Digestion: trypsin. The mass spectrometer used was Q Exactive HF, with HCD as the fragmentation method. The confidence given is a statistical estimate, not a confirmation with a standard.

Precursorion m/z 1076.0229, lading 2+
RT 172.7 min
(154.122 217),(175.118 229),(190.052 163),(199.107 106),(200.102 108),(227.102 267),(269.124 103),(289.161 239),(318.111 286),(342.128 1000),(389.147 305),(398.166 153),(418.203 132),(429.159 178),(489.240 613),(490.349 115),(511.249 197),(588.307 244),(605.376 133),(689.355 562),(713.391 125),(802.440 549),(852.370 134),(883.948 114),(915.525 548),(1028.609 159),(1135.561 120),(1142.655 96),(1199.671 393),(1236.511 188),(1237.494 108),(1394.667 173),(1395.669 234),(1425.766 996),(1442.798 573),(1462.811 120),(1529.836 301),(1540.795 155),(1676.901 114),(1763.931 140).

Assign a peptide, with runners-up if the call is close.
(-17.03)-QWSPEDPEGNIILTVAENR
Certainty: confident

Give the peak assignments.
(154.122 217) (?),(175.118 229) (y1),(190.052 163) (?),(199.107 106) (internal-PE-CO),(200.102 108) (?),(227.102 267) (internal-PE),(269.124 103) (?),(289.161 239) (y2),(318.111 286) (?),(342.128 1000) (internal-PED),(389.147 305) (?),(398.166 153) (internal-PEGN),(418.203 132) (y3),(429.159 178) (internal-SPED),(489.240 613) (y4),(490.349 115) (?),(511.249 197) (internal-PEGNI),(588.307 244) (y5),(605.376 133) (?),(689.355 562) (y6),(713.391 125) (y13++),(802.440 549) (y7),(852.370 134) (?),(883.948 114) (y16++),(915.525 548) (y8),(1028.609 159) (y9),(1135.561 120) (?),(1142.655 96) (y10),(1199.671 393) (y11),(1236.511 188) (b11),(1237.494 108) (?),(1394.667 173) (?),(1395.669 234) (?),(1425.766 996) (y13),(1442.798 573) (?),(1462.811 120) (?),(1529.836 301) (?),(1540.795 155) (y14),(1676.901 114) (?),(1763.931 140) (?).

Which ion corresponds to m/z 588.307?
m/z 588.307 is identified as y5, representing the last 5 residues (VAENR), charge 1+.

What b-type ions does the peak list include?
b11.